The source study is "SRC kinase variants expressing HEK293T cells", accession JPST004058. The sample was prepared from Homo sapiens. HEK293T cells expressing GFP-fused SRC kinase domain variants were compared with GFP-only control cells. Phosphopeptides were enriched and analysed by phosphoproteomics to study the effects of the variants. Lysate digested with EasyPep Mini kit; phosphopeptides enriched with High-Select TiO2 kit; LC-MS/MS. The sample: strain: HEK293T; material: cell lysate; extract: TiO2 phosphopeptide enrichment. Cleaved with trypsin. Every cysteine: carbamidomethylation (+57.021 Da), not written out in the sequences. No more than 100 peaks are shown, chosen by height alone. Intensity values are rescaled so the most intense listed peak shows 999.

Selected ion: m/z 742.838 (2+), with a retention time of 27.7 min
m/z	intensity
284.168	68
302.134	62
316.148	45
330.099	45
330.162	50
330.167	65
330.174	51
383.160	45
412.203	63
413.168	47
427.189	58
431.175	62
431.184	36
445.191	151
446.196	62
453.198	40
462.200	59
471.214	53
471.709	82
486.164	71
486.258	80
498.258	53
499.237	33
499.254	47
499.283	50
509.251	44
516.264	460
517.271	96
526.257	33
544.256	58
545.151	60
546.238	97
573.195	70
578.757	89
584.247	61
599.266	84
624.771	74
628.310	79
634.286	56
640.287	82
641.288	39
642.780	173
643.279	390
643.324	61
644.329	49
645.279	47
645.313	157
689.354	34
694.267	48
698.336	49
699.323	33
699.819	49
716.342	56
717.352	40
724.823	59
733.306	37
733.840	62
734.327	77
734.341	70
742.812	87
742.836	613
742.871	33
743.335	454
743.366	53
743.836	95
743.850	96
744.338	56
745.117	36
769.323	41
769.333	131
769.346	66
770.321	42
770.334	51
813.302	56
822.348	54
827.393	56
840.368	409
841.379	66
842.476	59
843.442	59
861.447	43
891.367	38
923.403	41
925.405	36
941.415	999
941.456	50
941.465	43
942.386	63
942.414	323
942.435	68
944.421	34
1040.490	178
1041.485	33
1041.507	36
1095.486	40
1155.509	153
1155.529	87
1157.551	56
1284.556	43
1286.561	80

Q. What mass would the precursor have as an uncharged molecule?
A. M = (m/z − 1.00728) × 2 = 1483.661 Da.

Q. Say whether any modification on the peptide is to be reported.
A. Yes, specifically phosphorylation on Y9.

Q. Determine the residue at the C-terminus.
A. Residue: lysine (K).

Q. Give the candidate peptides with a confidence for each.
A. SLEDVTAEY(ph)IHK
Posterior probability: 0.99
Other possibilities: -

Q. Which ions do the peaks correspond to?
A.
- y2, 284.168
- internal-TAE, 302.134
- b3, 330.167
- b4-18, 427.189
- b4, 445.191
- b4 M+1, 446.196
- y7-18^2+, 462.200
- y7^2+, 471.214
- internal-EY(ph)I, 486.164
- a5, 516.264
- a5 M+1, 517.271
- b5-18, 526.257
- b5, 544.256
- y4, 640.287
- y4 M+1, 641.288
- y10^2+, 642.780
- b6, 645.313
- b7-18, 698.336
- y11^2+, 699.323
- y11^2+ M+1, 699.819
- b7, 716.342
- b7 M+1, 717.352
- precursor-18^2+, 733.840
- precursor-17^2+, 734.327
- precursor-18^2+ M+1, 734.341
- precursor^2+, 742.836
- precursor^2+ M+1, 743.335
- precursor^2+ M+2, 743.836
- precursor^2+ M+3, 744.338
- y5, 769.323
- y6-18, 822.348
- b8-18, 827.393
- y6, 840.368
- y7-18, 923.403
- y7, 941.415
- y8, 1040.490
- y8 M+1, 1041.485
- y9, 1155.509
- y10, 1284.556